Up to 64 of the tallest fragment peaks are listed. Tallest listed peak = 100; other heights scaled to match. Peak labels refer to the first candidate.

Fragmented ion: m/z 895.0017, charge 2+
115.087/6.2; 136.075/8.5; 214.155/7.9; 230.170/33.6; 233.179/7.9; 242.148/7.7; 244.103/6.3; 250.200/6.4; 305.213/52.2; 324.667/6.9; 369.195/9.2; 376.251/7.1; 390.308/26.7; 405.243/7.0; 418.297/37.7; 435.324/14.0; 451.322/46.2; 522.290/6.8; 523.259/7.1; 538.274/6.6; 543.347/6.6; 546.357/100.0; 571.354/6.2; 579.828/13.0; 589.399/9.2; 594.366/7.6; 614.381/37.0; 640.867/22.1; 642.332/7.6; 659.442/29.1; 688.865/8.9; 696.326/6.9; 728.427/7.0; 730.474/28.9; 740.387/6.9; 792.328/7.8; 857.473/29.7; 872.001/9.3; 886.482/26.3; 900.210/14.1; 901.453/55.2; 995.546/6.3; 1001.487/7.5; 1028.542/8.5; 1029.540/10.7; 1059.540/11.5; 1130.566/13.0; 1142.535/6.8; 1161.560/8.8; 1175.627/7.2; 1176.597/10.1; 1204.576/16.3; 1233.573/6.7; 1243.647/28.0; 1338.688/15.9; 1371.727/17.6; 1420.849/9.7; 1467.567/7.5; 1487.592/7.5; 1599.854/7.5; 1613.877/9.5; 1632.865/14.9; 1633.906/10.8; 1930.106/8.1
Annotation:
  136.075 imm. Y
  214.155 internal QI-CO
  242.148 internal QI
  305.213 intact tag
  390.308 a1
  418.297 b1
  451.322 y1
  546.357 b2
  614.381 y2
  659.442 b3
  728.427 y3
  730.474 b4
  857.473 y4
  886.482 precursor-NH3 2+
  1059.540 y6
  1130.566 y7
  1175.627 b8
  1243.647 y8
  1338.688 b9
  1371.727 y9
Ranked matches:
- (+304.21)-LQIASDENYK(+304.21) [almost certain]
PTMs: a TMTpro tag on the N-terminus and a TMTpro tag on K10
Molecular formula: C67[13C]14H131N15[15N]4O25
Calculated mass: 1787.9915 Da
Intensity explained: 54%
Source protein: Spectrin alpha chain, non-erythrocytic 1 (SPTAN1, Q13813)
Residues: 64-73
Residues whose order the peaks leave open: S5-D6

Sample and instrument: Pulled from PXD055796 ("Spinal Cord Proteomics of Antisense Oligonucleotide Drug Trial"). Material from Homo sapiens was analysed. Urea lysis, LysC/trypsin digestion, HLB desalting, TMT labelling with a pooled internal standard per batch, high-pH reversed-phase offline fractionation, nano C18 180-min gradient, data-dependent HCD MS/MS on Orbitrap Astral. Recorded for this sample: run type: fraction series; material: spinal cord tissue; extract: high-pH reversed-phase peptide fraction; fraction: 86. The proteins underwent trypsin digestion. Instrument and fragmentation method: Orbitrap Astral, HCD.